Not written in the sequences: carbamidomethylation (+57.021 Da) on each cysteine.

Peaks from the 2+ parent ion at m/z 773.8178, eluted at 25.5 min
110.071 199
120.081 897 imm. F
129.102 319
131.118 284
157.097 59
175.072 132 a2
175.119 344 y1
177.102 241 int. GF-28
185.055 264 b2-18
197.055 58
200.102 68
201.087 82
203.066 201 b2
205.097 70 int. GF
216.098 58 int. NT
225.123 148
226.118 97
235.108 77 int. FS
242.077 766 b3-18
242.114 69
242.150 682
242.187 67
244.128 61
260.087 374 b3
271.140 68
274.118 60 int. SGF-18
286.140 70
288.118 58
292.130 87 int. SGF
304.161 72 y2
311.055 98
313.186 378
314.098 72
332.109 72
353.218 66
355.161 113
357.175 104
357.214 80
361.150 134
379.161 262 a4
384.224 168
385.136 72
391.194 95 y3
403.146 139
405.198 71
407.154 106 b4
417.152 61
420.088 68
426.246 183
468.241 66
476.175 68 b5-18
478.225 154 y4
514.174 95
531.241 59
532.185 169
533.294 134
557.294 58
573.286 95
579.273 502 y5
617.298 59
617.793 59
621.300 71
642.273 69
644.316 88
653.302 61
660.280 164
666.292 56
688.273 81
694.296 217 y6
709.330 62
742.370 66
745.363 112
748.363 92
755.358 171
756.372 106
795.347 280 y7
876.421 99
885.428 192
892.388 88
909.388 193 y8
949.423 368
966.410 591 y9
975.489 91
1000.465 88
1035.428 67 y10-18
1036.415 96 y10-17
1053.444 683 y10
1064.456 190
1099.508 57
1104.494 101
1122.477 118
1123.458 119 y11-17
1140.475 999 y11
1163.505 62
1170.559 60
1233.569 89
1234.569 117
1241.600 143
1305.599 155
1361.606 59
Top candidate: DSGFSSGNTDTSSER
Probability: 99%
Calculated mass: 1545.6179 Da; Error: +2.0 ppm; Cleavages seen: 13 of 14; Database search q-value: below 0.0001; Measured neutral mass: 1545.621 Da; Order taken from the database: D1-S2
Likely co-fragmented peptide: LQAAVDGPM[+15.9949]DKKEE, charge 2, m/z 773.87; its peaks: 242.150 = b2; 313.186 = b3; 384.224 = b4; 405.198 = y3; 533.294 = y4; 949.423 = y8; 1064.456 = y9; 1305.599 = y12

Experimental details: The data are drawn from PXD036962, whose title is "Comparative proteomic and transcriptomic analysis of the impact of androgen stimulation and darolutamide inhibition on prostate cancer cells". Species: Homo sapiens. Sample conditions: strain: VCaP; material: prostate cancer cell line. Enzyme: trypsin. The instrument in this experiment was Q Exactive Plus; ions were fragmented by HCD.